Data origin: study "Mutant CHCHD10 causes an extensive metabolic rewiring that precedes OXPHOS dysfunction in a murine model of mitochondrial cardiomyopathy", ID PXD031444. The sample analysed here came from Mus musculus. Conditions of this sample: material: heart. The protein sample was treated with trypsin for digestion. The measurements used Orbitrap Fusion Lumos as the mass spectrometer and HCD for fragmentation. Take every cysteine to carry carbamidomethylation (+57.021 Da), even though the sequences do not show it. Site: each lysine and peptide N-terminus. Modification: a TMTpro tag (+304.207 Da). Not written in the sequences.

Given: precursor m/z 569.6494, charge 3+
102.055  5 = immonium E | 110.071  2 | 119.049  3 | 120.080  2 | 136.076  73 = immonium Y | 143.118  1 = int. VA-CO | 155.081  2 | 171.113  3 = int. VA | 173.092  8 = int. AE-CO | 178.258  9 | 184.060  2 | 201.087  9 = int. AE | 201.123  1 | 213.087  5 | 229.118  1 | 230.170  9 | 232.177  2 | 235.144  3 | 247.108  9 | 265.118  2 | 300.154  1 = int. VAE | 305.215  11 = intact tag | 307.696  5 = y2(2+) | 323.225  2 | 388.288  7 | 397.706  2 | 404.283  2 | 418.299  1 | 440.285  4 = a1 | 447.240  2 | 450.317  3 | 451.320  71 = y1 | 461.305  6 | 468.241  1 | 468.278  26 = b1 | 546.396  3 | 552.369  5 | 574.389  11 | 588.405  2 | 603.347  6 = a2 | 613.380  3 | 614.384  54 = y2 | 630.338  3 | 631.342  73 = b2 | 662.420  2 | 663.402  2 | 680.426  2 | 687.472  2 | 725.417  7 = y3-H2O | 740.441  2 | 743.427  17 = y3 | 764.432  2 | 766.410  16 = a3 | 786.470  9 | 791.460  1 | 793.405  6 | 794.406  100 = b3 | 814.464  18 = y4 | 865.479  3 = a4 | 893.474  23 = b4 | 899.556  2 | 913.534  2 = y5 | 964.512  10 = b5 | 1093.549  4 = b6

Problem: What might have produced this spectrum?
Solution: YYYVAEYK (secure, 99%)

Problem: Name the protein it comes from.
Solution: NADH dehydrogenase [ubiquinone] 1 alpha subcomplex assembly factor 2 (Ndufaf2, Q59J78), residues 32 to 39.

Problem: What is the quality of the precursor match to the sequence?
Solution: Computed m/z 569.6477, giving +3.0 ppm error.

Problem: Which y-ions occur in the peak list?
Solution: y1, y2, y3, y4 and y5.